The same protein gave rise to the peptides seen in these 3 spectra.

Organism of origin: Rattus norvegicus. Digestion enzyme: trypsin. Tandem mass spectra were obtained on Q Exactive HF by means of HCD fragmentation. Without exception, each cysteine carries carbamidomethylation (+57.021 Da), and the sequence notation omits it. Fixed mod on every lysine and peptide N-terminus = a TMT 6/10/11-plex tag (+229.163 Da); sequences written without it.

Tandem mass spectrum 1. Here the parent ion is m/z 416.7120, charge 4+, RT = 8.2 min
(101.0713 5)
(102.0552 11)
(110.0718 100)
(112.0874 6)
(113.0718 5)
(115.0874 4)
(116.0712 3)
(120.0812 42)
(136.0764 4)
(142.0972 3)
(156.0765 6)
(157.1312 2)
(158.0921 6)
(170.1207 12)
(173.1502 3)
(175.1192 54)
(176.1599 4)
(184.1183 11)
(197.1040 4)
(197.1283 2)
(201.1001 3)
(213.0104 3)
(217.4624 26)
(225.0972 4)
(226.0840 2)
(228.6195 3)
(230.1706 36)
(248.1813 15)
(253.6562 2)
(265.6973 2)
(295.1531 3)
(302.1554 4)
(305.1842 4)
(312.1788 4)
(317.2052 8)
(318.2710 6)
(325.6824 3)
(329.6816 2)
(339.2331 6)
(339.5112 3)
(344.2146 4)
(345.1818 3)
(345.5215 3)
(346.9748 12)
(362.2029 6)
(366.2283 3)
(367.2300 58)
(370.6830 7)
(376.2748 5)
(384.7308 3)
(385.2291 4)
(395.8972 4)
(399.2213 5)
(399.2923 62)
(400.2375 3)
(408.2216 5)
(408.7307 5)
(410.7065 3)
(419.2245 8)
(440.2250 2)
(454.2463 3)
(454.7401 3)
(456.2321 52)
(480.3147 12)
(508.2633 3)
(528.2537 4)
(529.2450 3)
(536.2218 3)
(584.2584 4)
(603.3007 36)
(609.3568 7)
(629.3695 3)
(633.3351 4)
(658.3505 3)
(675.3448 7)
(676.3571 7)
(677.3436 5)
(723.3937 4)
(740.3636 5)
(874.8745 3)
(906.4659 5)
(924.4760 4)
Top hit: HLENNSHFGSHR 99%
Ion assignments: imm E (102.0552) | imm H (110.0718) | imm R-NH3 (112.0874) | imm F (120.0812) | y1-NH3 (158.0921) | y1 (175.1192) | b1^2 (184.1183) | int SH-CO (197.1040) | int SH (225.0972) | y4^2 (228.6195) | intact tag (230.1706) | y2-NH3 (295.1531) | y5^2 (302.1554) | b3^2 (305.1842) | y2 (312.1788) | a1 (339.2331) | b4^2 (362.2029) | b1 (367.2300) | y6^2 (370.6830) | b5^2 (419.2245) | y4 (456.2321) | b2 (480.3147) | y5 (603.3007) | b3 (609.3568) | b4 (723.3937) | y6 (740.3636) | b6-H2O (906.4659) | b6 (924.4760)

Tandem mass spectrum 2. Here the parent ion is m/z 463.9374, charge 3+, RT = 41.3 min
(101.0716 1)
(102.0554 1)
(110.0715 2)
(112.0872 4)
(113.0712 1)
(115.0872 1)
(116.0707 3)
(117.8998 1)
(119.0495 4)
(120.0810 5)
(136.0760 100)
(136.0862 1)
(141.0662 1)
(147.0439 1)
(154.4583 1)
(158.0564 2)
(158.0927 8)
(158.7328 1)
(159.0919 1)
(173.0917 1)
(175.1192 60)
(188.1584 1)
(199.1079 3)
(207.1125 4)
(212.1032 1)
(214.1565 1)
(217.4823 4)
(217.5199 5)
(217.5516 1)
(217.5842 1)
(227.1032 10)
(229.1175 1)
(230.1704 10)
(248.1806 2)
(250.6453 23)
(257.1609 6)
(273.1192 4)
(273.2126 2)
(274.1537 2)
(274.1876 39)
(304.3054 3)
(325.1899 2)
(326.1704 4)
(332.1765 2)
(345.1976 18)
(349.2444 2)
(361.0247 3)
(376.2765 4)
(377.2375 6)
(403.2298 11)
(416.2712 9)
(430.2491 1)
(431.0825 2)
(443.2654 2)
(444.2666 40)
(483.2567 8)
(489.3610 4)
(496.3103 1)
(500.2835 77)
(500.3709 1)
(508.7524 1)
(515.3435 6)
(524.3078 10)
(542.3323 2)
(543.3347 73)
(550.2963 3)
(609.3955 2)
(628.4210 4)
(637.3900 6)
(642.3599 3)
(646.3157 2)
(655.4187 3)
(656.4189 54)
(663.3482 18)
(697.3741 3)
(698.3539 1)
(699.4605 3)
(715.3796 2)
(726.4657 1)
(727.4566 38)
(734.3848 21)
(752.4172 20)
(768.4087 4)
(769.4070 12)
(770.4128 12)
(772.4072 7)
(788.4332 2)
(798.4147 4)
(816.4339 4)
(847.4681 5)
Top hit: DVVLAYPEVR 99%
Ion assignments: imm E (102.0554) | imm R-NH3 (112.0872) | imm Y (136.0760) | y1-NH3 (158.0927) | y1 (175.1192) | int PE-CO (199.1079) | int PE (227.1032) | int EV (229.1175) | intact tag (230.1704) | y4^2 (250.6453) | y2-NH3 (257.1609) | y2 (274.1876) | int PEV (326.1704) | y5^2 (332.1765) | b1 (345.1976) | y3 (403.2298) | a2 (416.2712) | b2 (444.2666) | y4-NH3 (483.2567) | y4 (500.2835) | a3 (515.3435) | b3 (543.3347) | a4 (628.4210) | y5-NH3 (646.3157) | b4 (656.4189) | y5 (663.3482) | a5 (699.4605) | b5 (727.4566) | y6 (734.3848) | y7 (847.4681)

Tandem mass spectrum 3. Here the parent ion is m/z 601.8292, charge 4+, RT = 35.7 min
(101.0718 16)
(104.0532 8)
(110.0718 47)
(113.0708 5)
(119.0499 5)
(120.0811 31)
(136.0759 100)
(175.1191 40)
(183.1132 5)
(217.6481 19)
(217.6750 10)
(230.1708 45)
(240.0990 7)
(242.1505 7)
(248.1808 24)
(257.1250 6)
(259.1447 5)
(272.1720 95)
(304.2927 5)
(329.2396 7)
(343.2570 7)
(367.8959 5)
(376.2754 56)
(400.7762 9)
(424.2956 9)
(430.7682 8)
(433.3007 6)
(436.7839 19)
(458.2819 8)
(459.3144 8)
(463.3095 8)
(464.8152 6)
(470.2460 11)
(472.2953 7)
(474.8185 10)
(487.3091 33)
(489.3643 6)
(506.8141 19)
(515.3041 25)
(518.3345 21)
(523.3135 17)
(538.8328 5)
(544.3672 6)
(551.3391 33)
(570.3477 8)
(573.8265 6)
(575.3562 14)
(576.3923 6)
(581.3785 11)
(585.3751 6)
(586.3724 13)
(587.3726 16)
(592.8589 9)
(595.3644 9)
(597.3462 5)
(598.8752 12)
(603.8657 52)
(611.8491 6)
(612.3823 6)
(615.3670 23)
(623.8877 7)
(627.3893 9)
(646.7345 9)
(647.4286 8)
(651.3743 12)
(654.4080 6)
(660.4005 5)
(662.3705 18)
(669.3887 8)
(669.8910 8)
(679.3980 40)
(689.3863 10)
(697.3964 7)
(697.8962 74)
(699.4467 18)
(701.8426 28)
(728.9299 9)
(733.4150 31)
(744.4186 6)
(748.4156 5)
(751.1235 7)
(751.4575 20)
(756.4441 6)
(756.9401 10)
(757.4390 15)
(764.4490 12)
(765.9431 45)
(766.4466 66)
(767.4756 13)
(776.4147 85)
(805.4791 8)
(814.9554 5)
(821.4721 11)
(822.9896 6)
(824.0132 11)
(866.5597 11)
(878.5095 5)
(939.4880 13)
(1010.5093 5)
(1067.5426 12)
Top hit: VEGFNYAGMGNSTNKK 99%
Ion assignments: imm M (104.0532) | imm F (120.0811) | imm Y (136.0759) | intact tag (230.1708) | b1 (329.2396) | y1 (376.2754) | y3^2 (424.2956) | b2 (458.2819) | y4^2 (474.8185) | a3 (487.3091) | b3 (515.3041) | y5^2 (518.3345) | y6^2 (575.3562) | y7^2 (603.8657) | b4 (662.3705) | y8^2 (669.3887) | y8^2 isotope (669.8910) | y9-NH3^2 (689.3863) | y9^2 (697.8962) | y10^2 (733.4150) | b5 (776.4147) | y11^2 (814.9554) | b6 (939.4880) | b7 (1010.5093) | b8 (1067.5426)

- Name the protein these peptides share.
  ATP-dependent RNA helicase A (Dhx9, A0A8I6ABZ7).

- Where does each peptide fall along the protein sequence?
  VEGFNYAGMGNSTNKK (40-55), DVVLAYPEVR (532-541), HLENNSHFGSHR (672-683).

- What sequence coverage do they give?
  Residues covered: 38; residues in the protein: 1392; coverage: 3%.